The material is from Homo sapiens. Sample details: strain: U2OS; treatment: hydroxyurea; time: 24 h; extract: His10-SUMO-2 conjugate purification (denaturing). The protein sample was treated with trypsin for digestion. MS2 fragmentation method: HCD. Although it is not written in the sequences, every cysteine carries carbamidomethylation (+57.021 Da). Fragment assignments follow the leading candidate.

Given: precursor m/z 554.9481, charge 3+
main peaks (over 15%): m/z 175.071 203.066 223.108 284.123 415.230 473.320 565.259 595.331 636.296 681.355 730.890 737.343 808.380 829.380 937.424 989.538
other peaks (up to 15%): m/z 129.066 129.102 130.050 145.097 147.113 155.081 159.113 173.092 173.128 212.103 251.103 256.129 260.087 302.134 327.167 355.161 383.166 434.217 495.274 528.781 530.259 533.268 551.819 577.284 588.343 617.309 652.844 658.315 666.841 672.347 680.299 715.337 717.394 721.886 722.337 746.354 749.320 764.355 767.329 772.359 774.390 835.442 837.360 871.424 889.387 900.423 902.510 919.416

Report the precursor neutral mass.
1661.822 Da, from (m/z − 1.00728) × 3.

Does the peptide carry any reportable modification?
None to report.

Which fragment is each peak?
| m/z | ion |
|---|---|
| 681.36 | y13(2+) |
| 730.89 | y14(2+) |
| 284.12 | b3-H2O |
| 595.33 | y11(2+) |
| 175.07 | a2 |
| 989.54 | y9 |
| 203.07 | b2 |
| 473.32 | y4 |
| 717.39 | y6 |
| 902.51 | y8 |
| 652.84 | y12(2+) |
| 495.27 | y9(2+) |
| 672.35 | y13-H2O(2+) |
| 129.10 | y1-H2O |
| 302.13 | b3 |
| 551.82 | y10(2+) |
| 588.34 | y5 |
| 260.09 | internal GDS |
| 147.11 | y1 |
| 721.89 | y14-H2O(2+) |

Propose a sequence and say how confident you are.
* DSVGDSLSGKEDLGRK (near certain, 99%)

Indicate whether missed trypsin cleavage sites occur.
The missed-cleavage count is 2, with no cut after K10 and R15.

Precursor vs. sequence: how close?
A theoretical m/z of 554.9480 puts the error at +0.3 ppm.

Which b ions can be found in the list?
b2 and b3.